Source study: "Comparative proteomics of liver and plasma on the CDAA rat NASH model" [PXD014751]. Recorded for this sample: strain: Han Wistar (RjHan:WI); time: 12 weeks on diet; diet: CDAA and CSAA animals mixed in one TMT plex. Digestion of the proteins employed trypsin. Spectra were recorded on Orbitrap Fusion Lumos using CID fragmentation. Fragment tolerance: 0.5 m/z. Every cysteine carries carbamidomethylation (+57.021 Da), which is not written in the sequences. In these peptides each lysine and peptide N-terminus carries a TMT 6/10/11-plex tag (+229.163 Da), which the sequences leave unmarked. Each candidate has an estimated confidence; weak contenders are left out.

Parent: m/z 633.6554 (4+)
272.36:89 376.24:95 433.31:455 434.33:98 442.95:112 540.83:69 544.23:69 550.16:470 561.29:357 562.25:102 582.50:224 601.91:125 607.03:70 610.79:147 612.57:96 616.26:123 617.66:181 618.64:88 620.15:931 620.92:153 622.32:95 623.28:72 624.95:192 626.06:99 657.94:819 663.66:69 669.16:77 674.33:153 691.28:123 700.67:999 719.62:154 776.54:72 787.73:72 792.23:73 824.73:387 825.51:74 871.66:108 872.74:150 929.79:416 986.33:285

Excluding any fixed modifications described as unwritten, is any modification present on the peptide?
No.

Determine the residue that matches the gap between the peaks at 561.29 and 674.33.
With a residue mass of 113.08, leucine or isoleucine (L/I) matches the gap of 113.04.

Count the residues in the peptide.
It contains 14 residues.

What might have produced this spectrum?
{"IKQKGEYLPLLQGK": "99%"}

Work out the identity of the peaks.
376.24 y1+, 433.31 y2+, 434.33 y2+ isotope, 442.95 y6++, 550.16 b8+++, 561.29 y3+, 562.25 y3+ isotope, 582.50 b9+++, 620.15 b10+++, 622.32 b5++, 657.94 b11+++, 674.33 y4+, 700.67 b2+ or b12+++, 719.62 b13+++, 787.73 y5+, 824.73 b8++, 929.79 b10++, 986.33 b11++

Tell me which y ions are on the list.
y1, y2, y3, y4, y5 and y6.